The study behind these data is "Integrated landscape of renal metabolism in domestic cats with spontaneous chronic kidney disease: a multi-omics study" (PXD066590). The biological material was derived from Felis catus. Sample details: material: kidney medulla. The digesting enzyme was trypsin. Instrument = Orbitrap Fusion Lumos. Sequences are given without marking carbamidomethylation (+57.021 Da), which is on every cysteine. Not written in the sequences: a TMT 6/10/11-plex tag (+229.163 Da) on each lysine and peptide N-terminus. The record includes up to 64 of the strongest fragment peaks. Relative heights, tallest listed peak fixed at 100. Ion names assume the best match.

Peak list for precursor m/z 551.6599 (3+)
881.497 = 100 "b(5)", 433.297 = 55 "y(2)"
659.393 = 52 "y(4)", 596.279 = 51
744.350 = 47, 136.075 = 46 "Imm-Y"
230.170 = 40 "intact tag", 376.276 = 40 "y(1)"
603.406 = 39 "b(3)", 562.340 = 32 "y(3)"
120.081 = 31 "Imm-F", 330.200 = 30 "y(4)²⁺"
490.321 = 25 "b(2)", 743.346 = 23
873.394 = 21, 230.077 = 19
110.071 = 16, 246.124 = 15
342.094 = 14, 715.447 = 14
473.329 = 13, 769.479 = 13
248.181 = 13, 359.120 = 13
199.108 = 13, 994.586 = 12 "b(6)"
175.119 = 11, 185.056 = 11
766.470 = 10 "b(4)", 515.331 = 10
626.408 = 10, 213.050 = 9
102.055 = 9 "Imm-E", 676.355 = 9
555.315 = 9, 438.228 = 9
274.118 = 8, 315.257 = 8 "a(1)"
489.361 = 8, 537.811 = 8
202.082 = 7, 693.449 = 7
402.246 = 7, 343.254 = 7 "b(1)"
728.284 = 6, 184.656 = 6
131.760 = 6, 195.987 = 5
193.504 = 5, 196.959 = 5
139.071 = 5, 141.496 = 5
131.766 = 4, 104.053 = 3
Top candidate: LFLYDLPEGK, 0.99
Mods: only the fixed ones; Chemical formula: C74[13C]8H127N13[15N]2O20; Calculated mass: 1651.9591 Da; Explained intensity: 54%; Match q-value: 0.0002; Protein: non-specific serine/threonine protein kinase (CDC42BPB, A0ABI7X6C2); Protein's organism: Felis catus; Order taken from the database: none